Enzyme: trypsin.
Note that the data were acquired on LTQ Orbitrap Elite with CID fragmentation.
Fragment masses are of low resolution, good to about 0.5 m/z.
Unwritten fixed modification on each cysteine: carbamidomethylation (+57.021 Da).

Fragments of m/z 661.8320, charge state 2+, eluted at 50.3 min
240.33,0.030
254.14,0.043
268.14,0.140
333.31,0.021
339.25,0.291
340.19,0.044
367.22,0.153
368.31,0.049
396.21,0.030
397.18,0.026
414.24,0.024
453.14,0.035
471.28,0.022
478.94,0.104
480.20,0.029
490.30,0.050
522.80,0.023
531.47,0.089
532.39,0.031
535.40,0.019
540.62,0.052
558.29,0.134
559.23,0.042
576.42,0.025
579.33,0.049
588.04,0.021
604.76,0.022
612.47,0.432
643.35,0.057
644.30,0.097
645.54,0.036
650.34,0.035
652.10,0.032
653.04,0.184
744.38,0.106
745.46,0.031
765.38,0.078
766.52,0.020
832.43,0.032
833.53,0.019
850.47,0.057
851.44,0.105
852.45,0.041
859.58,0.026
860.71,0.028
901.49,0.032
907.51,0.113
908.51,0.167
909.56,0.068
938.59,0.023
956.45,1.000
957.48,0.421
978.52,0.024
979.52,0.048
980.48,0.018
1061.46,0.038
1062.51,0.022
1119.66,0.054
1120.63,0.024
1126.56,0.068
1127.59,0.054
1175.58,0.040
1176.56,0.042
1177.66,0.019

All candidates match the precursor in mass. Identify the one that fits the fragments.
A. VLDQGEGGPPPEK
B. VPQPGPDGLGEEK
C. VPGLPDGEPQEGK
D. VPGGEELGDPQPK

Option C.

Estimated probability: 99%
Ion assignments: 254.14: b3; 333.31: y3; 339.25: a4; 367.22: b4; 368.31: b4 isotope; 478.94: y9^2; 558.29: y5; 559.23: y5 isotope; 579.33: b6; 612.47: y12^2; 653.04: parent-18^2; 744.38: y7; 745.46: y7 isotope; 765.38: b8; 766.52: b8 isotope; 956.45: y9; 957.48: y9 isotope; 1119.66: b11; 1120.63: b11 isotope; 1126.56: y11; 1127.59: y11 isotope; 1176.56: b12; 1177.66: b12 isotope